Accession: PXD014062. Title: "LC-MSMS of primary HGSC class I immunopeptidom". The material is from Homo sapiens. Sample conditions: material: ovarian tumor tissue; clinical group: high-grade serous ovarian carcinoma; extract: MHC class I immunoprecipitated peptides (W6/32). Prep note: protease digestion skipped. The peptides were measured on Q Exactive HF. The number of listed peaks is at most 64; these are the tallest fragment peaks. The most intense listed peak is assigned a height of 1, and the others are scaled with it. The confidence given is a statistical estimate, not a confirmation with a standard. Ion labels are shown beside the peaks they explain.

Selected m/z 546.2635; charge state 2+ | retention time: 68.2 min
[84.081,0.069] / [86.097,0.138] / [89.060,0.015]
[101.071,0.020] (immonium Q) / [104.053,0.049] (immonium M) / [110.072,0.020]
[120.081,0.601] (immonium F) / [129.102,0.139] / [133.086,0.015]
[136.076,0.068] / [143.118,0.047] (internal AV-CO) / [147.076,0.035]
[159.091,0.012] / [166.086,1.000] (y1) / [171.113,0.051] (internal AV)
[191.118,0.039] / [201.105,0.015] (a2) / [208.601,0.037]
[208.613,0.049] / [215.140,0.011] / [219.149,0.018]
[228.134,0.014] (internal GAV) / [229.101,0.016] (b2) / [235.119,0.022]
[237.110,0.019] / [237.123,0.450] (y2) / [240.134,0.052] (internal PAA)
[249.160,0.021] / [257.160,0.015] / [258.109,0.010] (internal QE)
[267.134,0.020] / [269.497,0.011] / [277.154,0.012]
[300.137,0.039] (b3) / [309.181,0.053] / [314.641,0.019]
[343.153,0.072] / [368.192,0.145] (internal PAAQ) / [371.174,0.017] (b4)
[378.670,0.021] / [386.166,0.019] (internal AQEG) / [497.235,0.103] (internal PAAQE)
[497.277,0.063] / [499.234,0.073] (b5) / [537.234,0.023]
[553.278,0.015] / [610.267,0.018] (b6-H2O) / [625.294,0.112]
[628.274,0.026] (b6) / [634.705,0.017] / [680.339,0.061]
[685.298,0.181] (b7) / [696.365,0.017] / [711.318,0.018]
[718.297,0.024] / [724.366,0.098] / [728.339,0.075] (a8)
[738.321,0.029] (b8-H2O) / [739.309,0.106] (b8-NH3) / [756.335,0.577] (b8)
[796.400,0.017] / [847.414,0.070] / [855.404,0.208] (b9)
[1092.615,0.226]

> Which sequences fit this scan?
MPAAQEGAVAF (secure, 98%)